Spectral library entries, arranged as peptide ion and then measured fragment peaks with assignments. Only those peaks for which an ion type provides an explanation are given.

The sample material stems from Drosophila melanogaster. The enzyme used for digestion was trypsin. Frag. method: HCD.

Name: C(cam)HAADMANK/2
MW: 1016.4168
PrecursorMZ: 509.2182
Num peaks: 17
101.108 3 immonium K
110.072 12 immonium H
129.103 100 y1-H2O
130.087 9 y1-NH3
147.113 14 y1
244.130 4 y2-NH3
261.157 9 y2
270.103 5 a2
298.098 29 b2
332.194 4 y3
369.135 9 b3
463.236 6 y4
555.199 6 b5
649.299 5 y6
686.240 8 b6
720.337 12 y7
757.278 4 b7
Posterior probability: 99%